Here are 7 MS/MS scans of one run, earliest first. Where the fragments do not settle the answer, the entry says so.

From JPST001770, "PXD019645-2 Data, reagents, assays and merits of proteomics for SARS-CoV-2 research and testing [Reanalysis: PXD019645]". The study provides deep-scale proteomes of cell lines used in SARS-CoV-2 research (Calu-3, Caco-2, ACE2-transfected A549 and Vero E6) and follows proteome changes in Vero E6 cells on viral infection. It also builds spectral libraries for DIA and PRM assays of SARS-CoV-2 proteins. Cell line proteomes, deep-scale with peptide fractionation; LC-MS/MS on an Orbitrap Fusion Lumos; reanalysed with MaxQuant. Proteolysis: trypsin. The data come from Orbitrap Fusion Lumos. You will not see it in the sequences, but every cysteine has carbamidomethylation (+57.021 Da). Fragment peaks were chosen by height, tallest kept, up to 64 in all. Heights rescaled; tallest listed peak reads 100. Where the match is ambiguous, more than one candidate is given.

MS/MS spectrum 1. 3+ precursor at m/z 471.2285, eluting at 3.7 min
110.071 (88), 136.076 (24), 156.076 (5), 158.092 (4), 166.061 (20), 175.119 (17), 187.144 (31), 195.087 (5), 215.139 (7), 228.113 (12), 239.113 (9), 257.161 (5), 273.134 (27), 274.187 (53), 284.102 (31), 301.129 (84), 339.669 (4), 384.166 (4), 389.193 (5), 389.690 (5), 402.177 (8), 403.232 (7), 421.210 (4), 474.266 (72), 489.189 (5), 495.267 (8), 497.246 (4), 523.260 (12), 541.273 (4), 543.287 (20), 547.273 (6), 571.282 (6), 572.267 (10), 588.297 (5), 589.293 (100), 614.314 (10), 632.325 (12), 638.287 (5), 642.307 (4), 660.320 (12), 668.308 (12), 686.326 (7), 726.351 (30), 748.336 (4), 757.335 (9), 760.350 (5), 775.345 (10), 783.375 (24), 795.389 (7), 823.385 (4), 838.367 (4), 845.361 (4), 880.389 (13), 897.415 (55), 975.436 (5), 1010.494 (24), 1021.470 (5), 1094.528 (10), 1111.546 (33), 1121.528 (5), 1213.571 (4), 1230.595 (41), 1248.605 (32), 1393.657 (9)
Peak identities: no assignments
Sequence: unassigned
Neutral mass: 1410.664 Da

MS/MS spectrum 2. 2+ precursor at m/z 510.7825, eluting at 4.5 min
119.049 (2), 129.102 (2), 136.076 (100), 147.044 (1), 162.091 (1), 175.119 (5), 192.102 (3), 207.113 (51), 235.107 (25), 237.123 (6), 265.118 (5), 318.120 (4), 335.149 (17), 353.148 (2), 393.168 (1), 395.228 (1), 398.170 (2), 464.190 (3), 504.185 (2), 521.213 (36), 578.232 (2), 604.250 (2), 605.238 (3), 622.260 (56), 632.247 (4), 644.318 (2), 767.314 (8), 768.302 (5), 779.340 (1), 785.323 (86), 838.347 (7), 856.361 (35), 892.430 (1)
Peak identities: no assignments
Sequence: no reliable match
Neutral mass: 1019.550 Da

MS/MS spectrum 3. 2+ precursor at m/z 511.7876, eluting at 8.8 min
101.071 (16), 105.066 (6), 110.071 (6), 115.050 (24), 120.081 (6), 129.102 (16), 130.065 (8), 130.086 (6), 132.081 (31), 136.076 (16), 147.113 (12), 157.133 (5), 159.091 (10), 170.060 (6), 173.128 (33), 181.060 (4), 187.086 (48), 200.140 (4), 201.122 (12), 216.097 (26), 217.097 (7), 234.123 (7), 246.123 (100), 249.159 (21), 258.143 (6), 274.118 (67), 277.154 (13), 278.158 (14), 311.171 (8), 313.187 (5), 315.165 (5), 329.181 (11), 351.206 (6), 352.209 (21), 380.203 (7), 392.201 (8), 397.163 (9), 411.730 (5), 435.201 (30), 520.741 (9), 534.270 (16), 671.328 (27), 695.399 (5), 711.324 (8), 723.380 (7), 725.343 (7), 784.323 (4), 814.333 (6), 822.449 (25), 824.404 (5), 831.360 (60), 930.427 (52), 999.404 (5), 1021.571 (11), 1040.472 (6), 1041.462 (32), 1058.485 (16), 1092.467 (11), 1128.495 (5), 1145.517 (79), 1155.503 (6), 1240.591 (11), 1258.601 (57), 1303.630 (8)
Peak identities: y1 at 147.113 | y5 at 723.380 | y6 at 822.449 | y6 2+ at 411.730 | b2 at 201.122 | y1-H2O at 129.102 | y1-NH3 at 130.086 | y2-NH3 at 277.154 | a2 at 173.128 | imm. F at 120.081 | imm. W at 159.091
Sequence: TVVDKWFK - uncertain, 40%
Neutral mass: 1021.561 Da
Likely co-fragmented peptide: SWLSQVCHVCQK, charge 3, m/z 511.24; its peaks: b2 at 274.118 | y3 at 435.201 | y4 at 534.270 | y5 at 671.328 | y6 at 831.360 | y7 at 930.427 | y8 at 1058.485 | y9 at 1145.517 | y10 at 1258.601

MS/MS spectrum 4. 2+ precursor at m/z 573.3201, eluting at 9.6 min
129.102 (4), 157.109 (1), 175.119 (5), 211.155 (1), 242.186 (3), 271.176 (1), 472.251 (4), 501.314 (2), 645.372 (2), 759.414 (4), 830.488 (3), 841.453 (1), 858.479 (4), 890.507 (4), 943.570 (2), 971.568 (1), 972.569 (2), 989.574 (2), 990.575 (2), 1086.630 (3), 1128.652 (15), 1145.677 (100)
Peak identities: no assignments
Sequence: no reliable match
Neutral mass: 1144.626 Da

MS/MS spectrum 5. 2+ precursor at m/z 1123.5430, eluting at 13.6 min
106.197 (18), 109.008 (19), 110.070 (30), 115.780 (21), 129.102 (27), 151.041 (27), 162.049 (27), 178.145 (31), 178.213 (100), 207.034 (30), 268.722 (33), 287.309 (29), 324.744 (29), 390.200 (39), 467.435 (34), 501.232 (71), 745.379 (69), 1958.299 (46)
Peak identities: no assignments
Sequence: no peptide assigned
Neutral mass: 2245.071 Da

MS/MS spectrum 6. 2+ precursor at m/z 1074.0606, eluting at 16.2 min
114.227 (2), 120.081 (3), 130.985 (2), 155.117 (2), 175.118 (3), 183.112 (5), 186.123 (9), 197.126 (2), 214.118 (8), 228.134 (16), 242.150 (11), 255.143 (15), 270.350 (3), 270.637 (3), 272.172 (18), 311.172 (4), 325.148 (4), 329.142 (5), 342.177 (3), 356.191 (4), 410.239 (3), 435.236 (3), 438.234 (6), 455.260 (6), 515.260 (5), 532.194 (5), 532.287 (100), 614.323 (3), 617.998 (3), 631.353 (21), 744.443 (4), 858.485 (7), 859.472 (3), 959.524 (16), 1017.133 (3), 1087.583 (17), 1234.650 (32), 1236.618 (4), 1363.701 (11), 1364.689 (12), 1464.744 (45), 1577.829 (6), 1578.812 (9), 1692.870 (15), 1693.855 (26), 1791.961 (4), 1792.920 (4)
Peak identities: no assignments
Sequence: no peptide assigned
Neutral mass: 2146.107 Da

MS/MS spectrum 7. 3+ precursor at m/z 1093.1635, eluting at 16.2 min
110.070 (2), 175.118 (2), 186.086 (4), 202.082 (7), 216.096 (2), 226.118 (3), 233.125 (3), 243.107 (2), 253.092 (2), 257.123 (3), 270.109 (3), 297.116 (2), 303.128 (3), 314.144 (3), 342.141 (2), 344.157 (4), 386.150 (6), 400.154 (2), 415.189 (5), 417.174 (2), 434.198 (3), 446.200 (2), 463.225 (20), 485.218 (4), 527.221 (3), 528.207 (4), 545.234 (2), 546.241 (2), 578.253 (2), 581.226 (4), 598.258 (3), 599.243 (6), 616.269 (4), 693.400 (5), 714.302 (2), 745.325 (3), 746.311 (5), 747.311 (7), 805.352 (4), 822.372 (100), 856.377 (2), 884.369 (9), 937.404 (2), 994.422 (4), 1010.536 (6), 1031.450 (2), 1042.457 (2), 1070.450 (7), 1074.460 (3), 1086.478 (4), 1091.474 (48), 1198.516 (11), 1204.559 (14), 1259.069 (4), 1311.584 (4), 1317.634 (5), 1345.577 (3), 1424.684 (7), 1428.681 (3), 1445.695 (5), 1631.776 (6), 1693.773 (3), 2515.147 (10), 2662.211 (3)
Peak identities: no assignments
Sequence: no peptide assigned
Neutral mass: 3276.469 Da